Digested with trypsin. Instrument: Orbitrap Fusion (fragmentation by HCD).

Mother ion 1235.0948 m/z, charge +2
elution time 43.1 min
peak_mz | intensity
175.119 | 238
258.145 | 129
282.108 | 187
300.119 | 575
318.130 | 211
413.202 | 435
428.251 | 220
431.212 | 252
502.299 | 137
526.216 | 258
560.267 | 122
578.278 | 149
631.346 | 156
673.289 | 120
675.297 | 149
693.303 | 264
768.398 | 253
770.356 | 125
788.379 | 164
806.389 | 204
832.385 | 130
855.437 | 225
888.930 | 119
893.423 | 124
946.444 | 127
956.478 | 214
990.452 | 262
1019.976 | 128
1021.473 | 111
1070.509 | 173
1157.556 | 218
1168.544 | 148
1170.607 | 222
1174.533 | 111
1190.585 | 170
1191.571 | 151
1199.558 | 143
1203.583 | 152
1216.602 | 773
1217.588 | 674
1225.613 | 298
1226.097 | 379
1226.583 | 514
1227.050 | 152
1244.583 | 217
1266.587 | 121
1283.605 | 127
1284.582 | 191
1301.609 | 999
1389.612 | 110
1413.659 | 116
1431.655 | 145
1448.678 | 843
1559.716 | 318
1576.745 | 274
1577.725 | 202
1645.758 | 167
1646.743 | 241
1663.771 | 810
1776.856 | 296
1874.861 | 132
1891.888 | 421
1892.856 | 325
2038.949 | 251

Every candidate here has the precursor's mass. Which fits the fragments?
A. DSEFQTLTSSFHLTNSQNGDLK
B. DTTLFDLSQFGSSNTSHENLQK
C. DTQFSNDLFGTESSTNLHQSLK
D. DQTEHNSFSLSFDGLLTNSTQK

B, i.e. DTTLFDLSQFGSSNTSHENLQK.

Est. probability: 0.90
Peaks accounted for:
mz,ion
1301.609,y12
1448.678,y13
1663.771,y15
300.119,b3-H2O
1226.583,parent-NH3²⁺
413.202,b4-H2O
1891.888,y17
1226.097,parent-H2O²⁺
1559.716,y14-NH3
1776.856,y16
1576.745,y14
693.303,b6
768.398,y6
431.212,b4
2038.949,y18
1646.743,y15-NH3
855.437,y7
1157.556,y10
1244.583,y11
956.478,y8
318.130,b3
806.389,b7
1284.582,y12-NH3
1070.509,y9
1645.758,y15-H2O
788.379,b7-H2O
631.346,y5
578.278,b5
675.297,b6-H2O
1168.544,b10
1431.655,y13-NH3
502.299,y4
1874.861,y17-NH3
832.385,y15²⁺
258.145,y2-NH3
1019.976,y18²⁺
1283.605,y12-H2O
946.444,y17²⁺
893.423,b8
560.267,b5-H2O
888.930,y16²⁺
1021.473,b9